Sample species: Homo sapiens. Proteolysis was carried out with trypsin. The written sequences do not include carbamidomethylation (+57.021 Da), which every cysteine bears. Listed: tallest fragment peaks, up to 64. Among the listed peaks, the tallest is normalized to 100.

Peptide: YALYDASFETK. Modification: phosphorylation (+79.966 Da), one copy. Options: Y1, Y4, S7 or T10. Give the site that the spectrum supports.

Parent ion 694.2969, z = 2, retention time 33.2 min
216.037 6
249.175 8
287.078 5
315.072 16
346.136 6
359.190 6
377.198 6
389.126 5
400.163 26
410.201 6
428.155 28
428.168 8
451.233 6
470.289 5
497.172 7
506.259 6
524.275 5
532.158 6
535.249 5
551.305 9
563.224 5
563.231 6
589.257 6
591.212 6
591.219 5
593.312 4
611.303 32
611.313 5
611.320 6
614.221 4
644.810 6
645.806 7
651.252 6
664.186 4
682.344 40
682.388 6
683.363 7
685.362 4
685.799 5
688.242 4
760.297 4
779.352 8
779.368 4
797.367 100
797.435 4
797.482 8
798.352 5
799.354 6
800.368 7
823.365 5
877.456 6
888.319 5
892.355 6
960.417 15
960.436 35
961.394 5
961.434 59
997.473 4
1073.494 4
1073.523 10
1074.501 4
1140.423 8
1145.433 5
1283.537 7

There is a fit between b2 at 315.072, b3 at 428.155 and y8 at 960.436 and Y1, and none between b2 at 315.072, b3 at 428.155 and y8 at 960.436 and Y4. ion(s): y6 at 682.344, y7 at 797.367 and y8 at 960.436 | fits: Y1 | does not fit: S7. Fits Y1, not T10: y6 at 682.344, y7 at 797.367 and y8 at 960.436. The site is Y1, that is, Y[Phospho]ALYDASFETK.

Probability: 0.99
Ion assignments:
287.078,a2
315.072,b2
359.190,y3-H2O
377.198,y3
400.163,a3
428.155,b3
506.259,y4-H2O
524.275,y4
563.224,a4
591.219,b4
611.303,y5
682.344,y6
688.242,b5-H2O
779.352,y7-H2O
797.367,y7
960.436,y8
1073.523,y9
1140.423,b9